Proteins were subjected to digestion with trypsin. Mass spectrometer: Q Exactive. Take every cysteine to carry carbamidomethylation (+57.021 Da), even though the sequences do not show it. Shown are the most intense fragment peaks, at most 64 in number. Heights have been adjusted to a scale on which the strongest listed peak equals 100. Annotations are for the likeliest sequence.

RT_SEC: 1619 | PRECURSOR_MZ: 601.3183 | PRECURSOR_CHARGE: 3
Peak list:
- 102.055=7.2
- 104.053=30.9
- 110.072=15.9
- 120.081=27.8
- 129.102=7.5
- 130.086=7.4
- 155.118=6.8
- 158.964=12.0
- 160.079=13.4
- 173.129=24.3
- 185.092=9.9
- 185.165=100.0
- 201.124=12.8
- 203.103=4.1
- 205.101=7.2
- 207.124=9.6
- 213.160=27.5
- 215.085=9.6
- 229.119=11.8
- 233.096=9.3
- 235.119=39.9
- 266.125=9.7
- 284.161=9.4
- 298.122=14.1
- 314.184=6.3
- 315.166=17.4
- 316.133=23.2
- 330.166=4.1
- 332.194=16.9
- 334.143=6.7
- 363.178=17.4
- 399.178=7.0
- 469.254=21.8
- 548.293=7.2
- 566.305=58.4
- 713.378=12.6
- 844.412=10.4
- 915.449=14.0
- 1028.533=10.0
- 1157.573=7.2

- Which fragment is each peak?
  332.19 y3 +QGK, 469.25 y4 +H, 566.31 y5 +P, 713.38 y6 +F, 844.41 y7 +M, 915.45 y8 +A, 1028.53 y9 +L, 1157.57 y10 +E, 213.16 b2 +LV, 129.10 y1-H2O, 130.09 y1-NH3, 314.18 y3-H2O, 315.17 y3-NH3, 185.17 a2, 173.13 int. TV-CO, 185.09 int. TT-H2O, 201.12 int. TV, 203.10 int. TT, 205.10 int. MT-CO, 207.12 int. PH-CO, 215.09 int. MT-H2O, 229.12 int. VE, 233.10 int. MT, 235.12 int. PH, 266.13 int. HQ, 316.13 int. MTT-H2O, 330.17 int. TVE, 334.14 int. MTT, 363.18 int. PHQ, 102.06 imm. E, 104.05 imm. M, 110.07 imm. H, 120.08 imm. F

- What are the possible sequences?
  LVMTTVELAMFPHQGK (0.99)

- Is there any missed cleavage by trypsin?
  No.

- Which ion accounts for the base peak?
  m/z 185.165 is a2: the first 2 residues (LV), charge 1+, minus CO.